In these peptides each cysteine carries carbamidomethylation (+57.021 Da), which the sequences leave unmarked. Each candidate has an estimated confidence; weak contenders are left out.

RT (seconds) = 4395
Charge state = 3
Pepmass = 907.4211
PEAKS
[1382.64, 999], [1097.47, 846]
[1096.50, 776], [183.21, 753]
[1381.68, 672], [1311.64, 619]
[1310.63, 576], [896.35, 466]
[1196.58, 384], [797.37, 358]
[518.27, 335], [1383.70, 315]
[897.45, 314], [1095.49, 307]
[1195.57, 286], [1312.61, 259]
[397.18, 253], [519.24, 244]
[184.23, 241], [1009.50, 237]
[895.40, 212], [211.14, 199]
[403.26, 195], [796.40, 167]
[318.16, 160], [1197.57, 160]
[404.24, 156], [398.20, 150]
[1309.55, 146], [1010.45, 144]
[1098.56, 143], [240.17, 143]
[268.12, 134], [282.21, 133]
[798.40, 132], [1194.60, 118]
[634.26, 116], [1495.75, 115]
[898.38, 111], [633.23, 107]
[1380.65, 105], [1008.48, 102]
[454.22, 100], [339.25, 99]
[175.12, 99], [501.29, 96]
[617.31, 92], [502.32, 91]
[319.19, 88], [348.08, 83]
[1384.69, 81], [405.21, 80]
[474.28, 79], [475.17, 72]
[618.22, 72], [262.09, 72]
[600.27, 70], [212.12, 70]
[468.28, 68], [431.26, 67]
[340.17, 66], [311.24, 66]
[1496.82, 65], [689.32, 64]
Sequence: LPGAEGPAISDGEEGGGEPGAGGGAAGAAGAGR
Assignment confidence: 90%
Alternative assignments: nothing close
Elemental formula: C110H174N36O45 | Calculated mass: 2719.2434 Da | Matched intensity: 23% | Bond coverage: 10 of 32 | Protein match: La-related protein 1 (LARP1, Q6PKG0) | Position in protein: 81-113 | Stretches of unproven order: L1-P2, G6-D11, G12-E13, E14-G15, G16-E18, P19-A28, A29-G32
Annotated peaks:
175.12 y1 +R
431.26 y5
1097.47 y15
211.14 b2 +LP
268.12 b3 +G
339.25 b4 +A
468.28 b5 +E
1008.48 b11
1194.60 b13 +GE
1380.65 b15 +EG
797.37 y11-18
183.21 a2
240.17 a3
311.24 a4
798.40 y11-18 isotope

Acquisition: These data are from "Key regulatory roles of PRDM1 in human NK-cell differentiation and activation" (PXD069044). Origin (species): Homo sapiens. Biotinylated proteins were eluted from beads in SDS, reduced, alkylated and cleaned up by SP3, then digested with trypsin. Peptides were separated on a 120 min C18 nanoLC gradient and analysed on an Orbitrap Fusion Lumos. Sample details: material: primary NK cells; treatment: feeder cell co-culture; time: 28 days. Proteolysis was carried out with trypsin. Data were collected with HCD fragmentation on Orbitrap Fusion Lumos. Fragment tolerance: 0.5 m/z.